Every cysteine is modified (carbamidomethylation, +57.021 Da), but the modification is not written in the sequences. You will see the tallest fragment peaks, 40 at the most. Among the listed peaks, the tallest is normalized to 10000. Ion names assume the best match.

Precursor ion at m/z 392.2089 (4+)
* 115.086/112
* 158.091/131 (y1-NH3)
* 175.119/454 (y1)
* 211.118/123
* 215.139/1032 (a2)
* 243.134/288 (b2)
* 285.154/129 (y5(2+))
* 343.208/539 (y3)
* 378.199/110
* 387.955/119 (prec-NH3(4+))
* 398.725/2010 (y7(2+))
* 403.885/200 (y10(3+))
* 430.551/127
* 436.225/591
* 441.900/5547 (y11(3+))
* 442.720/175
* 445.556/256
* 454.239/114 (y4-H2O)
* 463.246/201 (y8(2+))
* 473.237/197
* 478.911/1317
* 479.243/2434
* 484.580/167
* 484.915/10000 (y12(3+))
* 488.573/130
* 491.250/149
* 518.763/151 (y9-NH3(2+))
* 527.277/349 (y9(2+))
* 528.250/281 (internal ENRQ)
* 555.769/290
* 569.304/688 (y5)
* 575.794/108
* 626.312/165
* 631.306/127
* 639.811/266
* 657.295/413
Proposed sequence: LENRQEARPEPAR
Estimated confidence: 99%
Alternative assignments: none found
Mods: none
Elemental formula: C64H108N24O22
Calculated monoisotopic mass: 1564.8070 Da
Cleavages seen: 9 of 12
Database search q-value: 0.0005
From protein: Double-stranded RNA-specific adenosine deaminase (ADAR, P55265)
Location: 419-431
Species: Homo sapiens
Observed mass: 1564.806 Da

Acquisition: Biological source: Homo sapiens. Recorded for this sample: strain: HEK-293T; material: cells. The proteins underwent trypsin digestion. Fragmentation by HCD; spectra measured on Q Exactive.